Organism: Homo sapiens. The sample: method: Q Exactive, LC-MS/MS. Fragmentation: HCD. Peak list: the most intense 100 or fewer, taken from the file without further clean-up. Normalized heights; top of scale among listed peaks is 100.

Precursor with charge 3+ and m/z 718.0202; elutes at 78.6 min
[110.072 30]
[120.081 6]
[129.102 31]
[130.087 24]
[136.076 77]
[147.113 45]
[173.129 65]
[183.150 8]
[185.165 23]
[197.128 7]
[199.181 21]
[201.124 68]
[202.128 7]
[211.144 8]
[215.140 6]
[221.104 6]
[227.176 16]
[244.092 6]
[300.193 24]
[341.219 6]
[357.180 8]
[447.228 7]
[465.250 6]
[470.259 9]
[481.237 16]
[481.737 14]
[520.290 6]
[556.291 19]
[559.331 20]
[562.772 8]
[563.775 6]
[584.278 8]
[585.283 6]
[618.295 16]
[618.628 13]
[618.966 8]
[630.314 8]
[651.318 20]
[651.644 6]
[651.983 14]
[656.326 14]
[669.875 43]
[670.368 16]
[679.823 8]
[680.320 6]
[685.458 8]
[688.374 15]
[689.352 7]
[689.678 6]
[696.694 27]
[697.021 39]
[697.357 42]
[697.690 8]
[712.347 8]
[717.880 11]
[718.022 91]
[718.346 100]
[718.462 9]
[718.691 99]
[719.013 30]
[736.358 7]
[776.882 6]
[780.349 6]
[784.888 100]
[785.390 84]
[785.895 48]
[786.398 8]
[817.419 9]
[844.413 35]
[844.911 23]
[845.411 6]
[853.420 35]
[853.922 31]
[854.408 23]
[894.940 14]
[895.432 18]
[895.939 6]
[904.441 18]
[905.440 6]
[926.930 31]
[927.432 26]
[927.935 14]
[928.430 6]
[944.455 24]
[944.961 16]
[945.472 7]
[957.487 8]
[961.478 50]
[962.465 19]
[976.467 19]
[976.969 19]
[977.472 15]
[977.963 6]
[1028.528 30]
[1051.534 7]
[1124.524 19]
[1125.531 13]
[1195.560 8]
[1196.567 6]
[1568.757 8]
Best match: SLVM(ox)HPIYAYGSEEQRQK
Assignment confidence: very high
Molecular formula: C94H146N26O30S | Calculated mass: 2151.0419 Da | Precursor error: -1.4 ppm | From protein: Glutaryl-CoA dehydrogenase, mitochondrial (GCDH, Q92947) | Protein positions: 146-163 | Species: Homo sapiens | Residues whose order the peaks leave open: S1-L2, Q15-Q17
Marked peaks:
110.072  imm(H)
129.102  y1-H2O
130.087  y1-NH3
136.076  imm(Y)
147.113  y1
173.129  a2
183.150  internal PI-CO
201.124  b2
202.128  b2 M+1
211.144  internal PI
300.193  b3
447.228  b4
481.237  y8 2+
481.737  y8 2+ M+1
520.290  b5-CH4SO
556.291  a5
559.331  y4
562.772  y9 2+
584.278  b5
585.283  b5 M+1
618.295  y15 3+
618.628  y15 3+ M+1
618.966  y15 3+ M+2
651.318  y16 3+
679.823  y11 2+
680.320  y11 2+ M+1
688.374  y5
712.347  prec-NH3 3+
718.022  prec 3+
736.358  y12 2+
784.888  y13 2+
785.390  y13 2+ M+1
785.895  y13 2+ M+2
786.398  y13 2+ M+3
817.419  y6
844.413  y14-H2O 2+
844.911  y14-H2O 2+ M+1
845.411  y14-H2O 2+ M+2
853.420  y14 2+
853.922  y14 2+ M+1
894.940  y15-CH4SO 2+
904.441  y7
905.440  y7 M+1
926.930  y15 2+
927.432  y15 2+ M+1
927.935  y15 2+ M+2
928.430  y15 2+ M+3
944.455  y8-NH3
957.487  b8
961.478  y8
976.467  y16 2+
976.969  y16 2+ M+1
977.472  y16 2+ M+2
1028.528  b9
1124.524  y9
1125.531  y9 M+1
1195.560  y10
1196.567  y10 M+1
1568.757  y13